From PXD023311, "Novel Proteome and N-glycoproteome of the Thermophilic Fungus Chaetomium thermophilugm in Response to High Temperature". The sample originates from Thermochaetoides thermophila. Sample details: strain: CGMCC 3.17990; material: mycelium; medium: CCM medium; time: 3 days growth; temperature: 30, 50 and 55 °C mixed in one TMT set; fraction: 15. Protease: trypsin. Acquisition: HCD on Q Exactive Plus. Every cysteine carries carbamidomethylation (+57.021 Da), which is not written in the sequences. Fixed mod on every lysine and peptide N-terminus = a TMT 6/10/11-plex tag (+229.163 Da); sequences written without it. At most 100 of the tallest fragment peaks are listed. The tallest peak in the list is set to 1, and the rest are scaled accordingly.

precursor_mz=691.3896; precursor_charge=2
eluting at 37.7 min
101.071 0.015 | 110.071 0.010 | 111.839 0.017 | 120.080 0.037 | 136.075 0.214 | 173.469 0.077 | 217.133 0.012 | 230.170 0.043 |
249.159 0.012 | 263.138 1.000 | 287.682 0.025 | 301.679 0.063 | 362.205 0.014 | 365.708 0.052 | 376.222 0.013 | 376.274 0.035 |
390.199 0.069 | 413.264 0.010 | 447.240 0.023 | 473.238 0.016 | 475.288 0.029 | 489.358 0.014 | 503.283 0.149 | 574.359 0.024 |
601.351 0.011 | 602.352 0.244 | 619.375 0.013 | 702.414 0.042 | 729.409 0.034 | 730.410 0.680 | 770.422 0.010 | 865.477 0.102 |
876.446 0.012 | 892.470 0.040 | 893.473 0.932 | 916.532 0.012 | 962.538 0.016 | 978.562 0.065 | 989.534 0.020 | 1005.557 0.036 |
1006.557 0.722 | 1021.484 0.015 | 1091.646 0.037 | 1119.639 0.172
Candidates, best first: {"CIVQYLIPF": "high, 99%"}
Modifications: only the fixed ones | Molecular formula: C64[13C]4H105N12[15N]O15S | Calculated monoisotopic mass: 1380.7678 Da | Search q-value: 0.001 | Measured neutral mass: 1380.765 Da
Fragment assignments: 263.138 [y2 +PF] | 376.222 [y3 +I] | 390.199 [b1 +C] | 503.283 [b2 +I] | 602.352 [b3 +V] | 730.410 [b4 +Q] | 893.473 [b5 +Y] | 1006.557 [b6 +L] | 1119.639 [b7 +I] | 876.446 [b5-NH3] | 989.534 [b6-NH3] | 362.205 [a1] | 475.288 [a2] | 574.359 [a3] | 702.414 [a4] | 865.477 [a5] | 978.562 [a6] | 1091.646 [a7] | 101.071 [immonium Q] | 120.080 [immonium F] | 136.075 [immonium Y] | 230.170 [cleaved tag]